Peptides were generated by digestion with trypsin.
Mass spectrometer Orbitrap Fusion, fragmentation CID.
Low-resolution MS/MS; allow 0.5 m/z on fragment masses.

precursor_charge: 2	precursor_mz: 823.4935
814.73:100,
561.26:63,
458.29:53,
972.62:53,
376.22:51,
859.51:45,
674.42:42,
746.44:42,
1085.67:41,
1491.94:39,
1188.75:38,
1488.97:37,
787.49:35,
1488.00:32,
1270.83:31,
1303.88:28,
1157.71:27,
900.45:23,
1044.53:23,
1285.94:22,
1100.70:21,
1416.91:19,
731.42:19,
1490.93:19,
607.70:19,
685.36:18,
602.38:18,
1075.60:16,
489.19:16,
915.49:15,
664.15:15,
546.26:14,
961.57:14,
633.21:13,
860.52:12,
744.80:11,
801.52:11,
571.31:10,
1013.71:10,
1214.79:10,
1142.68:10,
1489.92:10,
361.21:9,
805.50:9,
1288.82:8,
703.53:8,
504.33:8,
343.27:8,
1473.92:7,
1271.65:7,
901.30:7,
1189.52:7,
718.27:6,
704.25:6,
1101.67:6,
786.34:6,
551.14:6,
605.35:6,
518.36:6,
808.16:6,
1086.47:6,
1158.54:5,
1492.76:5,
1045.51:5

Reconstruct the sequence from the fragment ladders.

Converting the precursor at m/z 823.4935 (2+) to neutral mass gives 1644.972 Da.

y series, read from the C-terminus, beginning at water plus a proton (19.018):
y1 376.22: +357.20 = K(+229.16)
y2 489.19: +112.97 = L/I
y3 602.38: +113.19 = L/I
y4 731.42: +129.04 = E
y6 961.57: +230.15 = tentatively D + D, or E + T, or M + V, order unknown
y7 1075.60: +114.03 = N
y8 1188.75: +113.15 = L/I
y9 1303.88: +115.13 = D
Subtract the last y ion from the whole peptide (MH+): 342.10 = L/I with the terminal +229.16

b ladder from the N-terminus, baseline proton = 1.007:
b1 343.27: +342.26 = L/I with the terminal +229.16
b2 458.29: +115.02 = D
b3 571.31: +113.02 = L/I
b4 685.36: +114.05 = N
b5 786.34: +100.98 = T
b6 915.49: +129.15 = E
b7 1044.53: +129.04 = E
b8 1157.71: +113.18 = L/I
b9 1270.83: +113.12 = L/I
Subtracting water and the last b ion from MH+: 357.14 = K(+229.16)

Result: [TMT6plex]-LDLNTEELIK[TMT6plex], 1644.970 Da (calculated). The masses do not tell L from I, so that choice is not read from the ladders.

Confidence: 0.99
Labelled peaks: 343.27 b1; 376.22 y1; 458.29 b2; 489.19 y2; 571.31 b3; 602.38 y3; 685.36 b4; 731.42 y4; 786.34 b5; 814.73 parent-H2O++; 915.49 b6; 961.57 y6; 1044.53 b7; 1045.51 b7 isotope; 1075.60 y7; 1157.71 b8; 1158.54 b8 isotope; 1188.75 y8; 1270.83 b9; 1271.65 b9 isotope; 1303.88 y9